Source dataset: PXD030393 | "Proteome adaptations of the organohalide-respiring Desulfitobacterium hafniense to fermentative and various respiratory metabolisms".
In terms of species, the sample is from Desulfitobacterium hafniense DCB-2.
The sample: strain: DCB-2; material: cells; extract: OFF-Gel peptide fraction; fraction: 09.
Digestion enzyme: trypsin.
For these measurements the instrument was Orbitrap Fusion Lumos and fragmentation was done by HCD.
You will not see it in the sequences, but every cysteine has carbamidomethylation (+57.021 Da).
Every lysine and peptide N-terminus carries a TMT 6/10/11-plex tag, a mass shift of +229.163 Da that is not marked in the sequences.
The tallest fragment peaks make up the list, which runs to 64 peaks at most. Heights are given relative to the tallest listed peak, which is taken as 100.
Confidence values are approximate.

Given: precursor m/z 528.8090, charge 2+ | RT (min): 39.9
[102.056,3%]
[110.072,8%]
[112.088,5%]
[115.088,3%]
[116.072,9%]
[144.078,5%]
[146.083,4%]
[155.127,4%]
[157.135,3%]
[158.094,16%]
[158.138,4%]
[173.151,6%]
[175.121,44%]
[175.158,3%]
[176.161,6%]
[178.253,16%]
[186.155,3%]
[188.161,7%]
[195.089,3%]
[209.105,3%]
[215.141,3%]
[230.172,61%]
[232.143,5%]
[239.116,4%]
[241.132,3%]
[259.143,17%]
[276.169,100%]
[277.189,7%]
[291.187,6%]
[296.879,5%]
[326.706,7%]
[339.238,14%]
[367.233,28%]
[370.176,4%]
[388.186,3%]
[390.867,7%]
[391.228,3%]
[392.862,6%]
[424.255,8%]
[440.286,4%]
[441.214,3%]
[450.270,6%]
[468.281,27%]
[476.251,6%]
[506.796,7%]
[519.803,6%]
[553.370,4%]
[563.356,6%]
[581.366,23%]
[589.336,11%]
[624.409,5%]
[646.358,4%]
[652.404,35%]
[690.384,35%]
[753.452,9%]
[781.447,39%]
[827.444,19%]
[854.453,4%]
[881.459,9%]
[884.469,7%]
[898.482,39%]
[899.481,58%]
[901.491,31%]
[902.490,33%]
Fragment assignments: y1 (175.12), y2 (276.17), y4 (476.25), y5 (589.34), y6 (690.38), b1 (367.23), b2 (468.28), b3 (581.37), b4 (652.40), b4(2+) (326.71), b5 (781.45), b5(2+) (391.23), y1-17 (158.09), y2-17 (259.14), y3-17 (388.19), b2-18 (450.27), b3-18 (563.36), a1 (339.24), a2 (440.29), a3 (553.37), a4 (624.41), a5 (753.45), p-18(2+) (519.80), int. TL (215.14), Imm-E (102.06), Imm-H (110.07), Imm-R-17 (112.09), intact tag (230.17)
Top candidate: HTLAETR - 99%
Theoretical neutral mass: 1055.5926 Da
Mass error: +10.2 ppm
Share of listed intensity explained: 60%
Backbone bonds with an ion: 6 of 6
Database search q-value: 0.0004
From protein: GCN5-related N-acetyltransferase (Dhaf_2123, B8FS21)
Protein positions: 46-52
Neutral mass: 1055.603 Da
Specificity: one end was not made by the enzyme
Order not shown by the fragments: none